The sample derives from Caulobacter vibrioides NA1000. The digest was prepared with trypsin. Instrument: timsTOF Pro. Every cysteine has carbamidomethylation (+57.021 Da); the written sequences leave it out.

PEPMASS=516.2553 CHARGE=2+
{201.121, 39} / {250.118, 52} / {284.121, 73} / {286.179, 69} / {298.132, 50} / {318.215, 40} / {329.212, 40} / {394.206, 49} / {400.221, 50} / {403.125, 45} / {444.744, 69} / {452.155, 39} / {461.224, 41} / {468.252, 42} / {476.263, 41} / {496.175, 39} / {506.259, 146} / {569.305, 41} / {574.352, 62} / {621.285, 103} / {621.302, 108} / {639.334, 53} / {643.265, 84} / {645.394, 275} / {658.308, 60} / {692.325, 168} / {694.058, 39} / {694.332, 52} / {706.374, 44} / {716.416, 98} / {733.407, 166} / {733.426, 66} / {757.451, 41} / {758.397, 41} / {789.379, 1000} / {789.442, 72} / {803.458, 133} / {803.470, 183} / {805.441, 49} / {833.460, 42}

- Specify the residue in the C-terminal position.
  K (lysine).

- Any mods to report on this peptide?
  None to report.

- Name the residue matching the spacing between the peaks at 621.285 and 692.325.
  The distance between the peaks is 71.040, which fits the residue mass of alanine (A), 71.037.

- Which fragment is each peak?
  * 506.26 = y(4)
* 621.29 = y(5)
* 692.33 = y(6)
* 789.38 = y(7)
* 639.33 = b(6)
* 284.12 = int(PAD)

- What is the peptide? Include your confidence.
  EIPADLMDK
Probability: 99%

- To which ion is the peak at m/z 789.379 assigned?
  At m/z 789.379 the ion is y(7), which denotes the last 7 residues (PADLMDK), charge 1+.

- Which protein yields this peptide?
  Elongation factor G (fusA, B8H414), residues 199 to 207.